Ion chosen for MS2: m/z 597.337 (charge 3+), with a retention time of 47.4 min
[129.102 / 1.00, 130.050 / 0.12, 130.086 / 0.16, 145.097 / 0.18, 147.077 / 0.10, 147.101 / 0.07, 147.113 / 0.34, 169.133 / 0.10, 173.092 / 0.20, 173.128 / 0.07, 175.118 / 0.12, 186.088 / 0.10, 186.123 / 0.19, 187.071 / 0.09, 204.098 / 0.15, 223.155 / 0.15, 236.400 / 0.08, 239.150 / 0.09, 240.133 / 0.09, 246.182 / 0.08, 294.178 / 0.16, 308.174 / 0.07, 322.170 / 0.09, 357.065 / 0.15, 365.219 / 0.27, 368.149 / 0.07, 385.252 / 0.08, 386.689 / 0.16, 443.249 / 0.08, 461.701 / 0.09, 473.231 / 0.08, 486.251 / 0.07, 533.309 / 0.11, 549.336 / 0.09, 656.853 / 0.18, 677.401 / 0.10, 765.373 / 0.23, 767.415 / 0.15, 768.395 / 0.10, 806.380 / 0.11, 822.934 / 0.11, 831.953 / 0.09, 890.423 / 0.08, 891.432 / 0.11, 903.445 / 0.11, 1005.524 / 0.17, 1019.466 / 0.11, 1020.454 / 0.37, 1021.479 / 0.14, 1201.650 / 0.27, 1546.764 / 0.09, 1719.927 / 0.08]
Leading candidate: KQFGKPVAEQQAIAFK (0.99)
Chemical formula: C83H132N22O22
Bond coverage: 9 of 15
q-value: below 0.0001
Protein: Acyl-CoA dehydrogenase (BATR1942_16545, A0ABM5M279)
Order not shown by the fragments: K1-Q2, F3-K5, P6-V7, A8-Q10
What each peak is:
y1 147.113
y2 294.178
y3 365.219
y5 549.336
y6 677.401
y9 1005.524
y11 1201.650
y14 2+ 767.415
b12 2+ 656.853
y1-H2O 129.102
y1-NH3 130.086
y15-NH3 2+ 822.934
b2-H2O 239.150
b2-NH3 240.133
b4-H2O 443.249

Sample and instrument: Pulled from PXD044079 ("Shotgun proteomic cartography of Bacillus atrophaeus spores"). Source species: Bacillus atrophaeus ATCC 9372. Peptides were generated by digestion with trypsin. Tandem mass spectra were obtained on Q Exactive HF.